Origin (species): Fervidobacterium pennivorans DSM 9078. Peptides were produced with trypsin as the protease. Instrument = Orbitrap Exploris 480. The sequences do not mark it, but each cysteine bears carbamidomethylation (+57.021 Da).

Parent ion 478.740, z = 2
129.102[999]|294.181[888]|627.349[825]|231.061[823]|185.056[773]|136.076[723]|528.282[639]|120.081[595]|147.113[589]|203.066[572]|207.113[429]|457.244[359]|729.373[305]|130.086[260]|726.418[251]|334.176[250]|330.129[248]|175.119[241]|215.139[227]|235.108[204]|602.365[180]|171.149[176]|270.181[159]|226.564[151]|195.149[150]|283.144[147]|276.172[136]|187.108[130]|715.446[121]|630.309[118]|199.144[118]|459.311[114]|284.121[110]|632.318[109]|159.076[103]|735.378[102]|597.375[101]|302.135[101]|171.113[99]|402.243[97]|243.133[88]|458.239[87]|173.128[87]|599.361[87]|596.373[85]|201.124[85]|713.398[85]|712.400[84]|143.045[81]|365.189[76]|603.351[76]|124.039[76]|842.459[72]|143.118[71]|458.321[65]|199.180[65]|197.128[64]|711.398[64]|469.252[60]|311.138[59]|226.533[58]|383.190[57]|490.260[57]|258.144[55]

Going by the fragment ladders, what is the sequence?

The precursor appears at m/z 478.740 with charge 2+; its neutral mass is 955.465 Da.

y-ion ladder, read starting at the C-terminus, from H2O plus a proton (19.018):
y1 147.113: +128.095 = K
y2 294.181: +147.068 = F
y3 457.244: +163.063 = Y
y4 528.282: +71.038 = A
y5 627.349: +99.067 = V
y6 726.418: +99.069 = V
The last y ion falls 230.05 short of MH+, which corresponds to a mass that would fit D + D

b ladder, starting at 1.007 for a proton, read from the N-terminus:
b2 231.061: +230.054 = a mass that would fit D + D
b3 330.129: +99.068 = V

These singly charged ions give only part of the sequence: [230.054]VVAYFK.

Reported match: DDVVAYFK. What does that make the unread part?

230.054: DD, 230.054 by calculation
Calculated mass 955.465 Da; observed 955.465 Da.

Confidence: 99%
Assignments: 120.081 (imm F) | 129.102 (y1-H2O) | 130.086 (y1-NH3) | 136.076 (imm Y) | 143.118 (internal VA-CO) | 147.113 (y1) | 171.113 (internal VA) | 171.149 (internal VV-CO) | 199.144 (internal VV) | 203.066 (a2) | 207.113 (internal AY-CO) | 231.061 (b2) | 235.108 (internal AY) | 270.181 (internal VVA) | 276.172 (y2-H2O) | 283.144 (internal YF-CO) | 294.181 (y2) | 302.135 (a3) | 311.138 (internal YF) | 330.129 (b3) | 334.176 (internal VAY) | 457.244 (y3) | 528.282 (y4) | 627.349 (y5) | 726.418 (y6)